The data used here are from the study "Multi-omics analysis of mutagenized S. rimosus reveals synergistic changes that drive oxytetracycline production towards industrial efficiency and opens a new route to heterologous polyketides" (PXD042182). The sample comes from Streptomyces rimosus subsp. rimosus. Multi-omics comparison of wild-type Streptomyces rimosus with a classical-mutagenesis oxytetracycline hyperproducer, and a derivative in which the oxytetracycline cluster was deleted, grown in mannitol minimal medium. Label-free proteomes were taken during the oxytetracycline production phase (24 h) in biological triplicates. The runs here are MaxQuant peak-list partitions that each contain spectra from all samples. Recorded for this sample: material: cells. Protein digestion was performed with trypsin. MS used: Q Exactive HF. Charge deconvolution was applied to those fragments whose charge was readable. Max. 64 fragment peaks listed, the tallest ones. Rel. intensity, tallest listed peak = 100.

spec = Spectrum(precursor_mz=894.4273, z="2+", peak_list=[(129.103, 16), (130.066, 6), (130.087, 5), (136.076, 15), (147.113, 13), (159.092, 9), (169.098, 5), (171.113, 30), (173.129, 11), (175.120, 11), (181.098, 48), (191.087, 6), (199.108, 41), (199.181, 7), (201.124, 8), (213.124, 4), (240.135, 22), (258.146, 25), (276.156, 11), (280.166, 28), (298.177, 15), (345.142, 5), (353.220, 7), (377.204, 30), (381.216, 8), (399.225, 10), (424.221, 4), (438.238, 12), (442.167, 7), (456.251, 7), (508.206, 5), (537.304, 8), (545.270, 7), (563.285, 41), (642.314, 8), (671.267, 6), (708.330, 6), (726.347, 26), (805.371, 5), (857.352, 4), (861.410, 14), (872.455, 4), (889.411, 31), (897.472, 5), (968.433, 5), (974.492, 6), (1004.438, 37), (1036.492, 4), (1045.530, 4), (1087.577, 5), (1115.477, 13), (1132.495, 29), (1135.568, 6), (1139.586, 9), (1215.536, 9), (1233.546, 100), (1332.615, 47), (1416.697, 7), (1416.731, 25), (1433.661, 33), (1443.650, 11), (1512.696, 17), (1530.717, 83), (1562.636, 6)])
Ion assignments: y_1 +K 147.113; y_2 +E 276.156; y_3 +T 377.204; y_4 +W 563.285; y_5 +Y 726.347; y_6 +Y 889.411; y_7 +D 1004.438; y_8 +Q 1132.495; y_9 +T 1233.546; y_10 +V 1332.615; y_11 +T 1433.661; y_12 +P 1530.717; b_3 +SGL 258.146; b_5 +PT 456.251; b_13 1512.696; y_1-H2O 129.103; y_1-NH3 130.087; y_4-H2O 545.270; y_8-NH3 1115.477; y_9-H2O 1215.536; b_3-H2O 240.135; b_5-H2O 438.238; b_6-H2O 537.304; internal-GL 171.113; internal-TV-CO 173.129; internal-PT-H2O 181.098; internal-PT 199.108; internal-TV 201.124; internal-PTV-H2O 280.166; internal-PTV 298.177; internal-TQD 345.142; internal-PTVT 399.225; internal-TQDY 508.206; internal-PTVTQD 642.314; imm. Y 136.076; imm. W 159.092
Proposed peptides:
1) SGLPTVTQDYYWTEK: secure
Modifications: none; Monoisotopic mass: 1786.8414 Da; Precursor error: -0.7 ppm; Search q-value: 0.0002; Protein's organism: Streptomyces rimosus; Observed mass: 1786.840 Da; Stretches of unproven order: S1-L3